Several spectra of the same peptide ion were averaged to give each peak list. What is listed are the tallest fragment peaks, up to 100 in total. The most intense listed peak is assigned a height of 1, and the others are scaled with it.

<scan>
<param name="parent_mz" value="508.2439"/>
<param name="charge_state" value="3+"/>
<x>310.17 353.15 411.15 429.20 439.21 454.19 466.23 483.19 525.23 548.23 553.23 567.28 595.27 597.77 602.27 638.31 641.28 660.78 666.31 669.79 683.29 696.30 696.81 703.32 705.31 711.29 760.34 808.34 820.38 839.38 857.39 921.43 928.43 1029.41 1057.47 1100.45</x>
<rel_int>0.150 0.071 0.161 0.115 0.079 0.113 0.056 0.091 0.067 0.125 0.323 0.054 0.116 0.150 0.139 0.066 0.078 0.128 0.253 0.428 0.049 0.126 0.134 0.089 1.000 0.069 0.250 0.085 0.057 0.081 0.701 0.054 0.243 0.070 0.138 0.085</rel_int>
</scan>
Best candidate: LAGSHEAPGTYEYK
Certainty: confident
Mods: none | Formula: C68H99N17O23 | Matched intensity: 85%
Peak assignments: y2 at 310.17; internal-AGSH at 353.15; internal-GSHE at 411.15; y7 2+ at 429.20; y3 at 439.21; b5 at 466.23; internal-PGTYE at 548.23; a6 at 567.28; b6 at 595.27; y10 2+ at 597.77; y4 at 602.27; a7 at 638.31; y11 2+ at 641.28; y12-H2O 2+ at 660.78; b7 at 666.31; y12 2+ at 669.79; y13-H2O 2+ at 696.30; y13-H2O 2+ isotope at 696.81; y5 at 703.32; y13 2+ at 705.31; internal-PGTYEY at 711.29; y6 at 760.34; b9 at 820.38; y7-H2O at 839.38; y7 at 857.39; b10 at 921.43; y8 at 928.43; y9 at 1057.47

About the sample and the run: Species of origin: Zea mays. The spectra were recorded with CID fragmentation.